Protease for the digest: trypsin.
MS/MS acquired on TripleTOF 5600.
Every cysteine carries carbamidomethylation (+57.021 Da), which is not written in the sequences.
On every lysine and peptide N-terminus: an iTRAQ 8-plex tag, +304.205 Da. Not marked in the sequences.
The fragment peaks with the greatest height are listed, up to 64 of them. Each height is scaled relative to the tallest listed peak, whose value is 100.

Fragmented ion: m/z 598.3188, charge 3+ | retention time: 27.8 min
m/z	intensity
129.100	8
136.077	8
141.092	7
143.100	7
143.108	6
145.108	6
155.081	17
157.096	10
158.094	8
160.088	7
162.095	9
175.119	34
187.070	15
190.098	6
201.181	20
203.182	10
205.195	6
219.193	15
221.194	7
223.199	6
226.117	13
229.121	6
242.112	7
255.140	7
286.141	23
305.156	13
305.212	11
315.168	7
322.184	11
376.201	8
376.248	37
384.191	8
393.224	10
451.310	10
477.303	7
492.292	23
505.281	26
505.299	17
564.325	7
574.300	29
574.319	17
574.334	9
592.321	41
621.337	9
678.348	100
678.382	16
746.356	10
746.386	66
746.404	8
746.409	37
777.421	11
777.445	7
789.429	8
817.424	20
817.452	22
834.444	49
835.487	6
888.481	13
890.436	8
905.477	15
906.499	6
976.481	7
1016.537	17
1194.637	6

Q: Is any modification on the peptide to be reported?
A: No.

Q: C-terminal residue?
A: R (arginine).

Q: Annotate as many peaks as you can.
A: 678.348 (y6), 834.444 (y8), 592.321 (b3), 376.248 (b1), 175.119 (y1), 492.292 (y4), 286.141 (int(VGE)), 817.424 (b6), 155.081 (int(PG)), 505.299 (b2), 574.319 (b3-H2O), 1016.537 (b9), 187.070 (int(GE)), 905.477 (y9), 888.481 (b7), 305.156 (y2-NH3), 226.117 (int(PGA)), 777.421 (y7), 322.184 (y2), 305.212 (cleaved tag), 393.224 (y3), 157.096 (int(GV)), 621.337 (y5), 746.404 (b5), 129.100 (int(GV-CO)), 158.094 (y1-NH3), 376.201 (y3-NH3), 564.325 (a3), 477.303 (a2), 242.112 (int(SPG))

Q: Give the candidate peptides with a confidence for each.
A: AESPGAAAGVGEVAFR (prob. 0.99)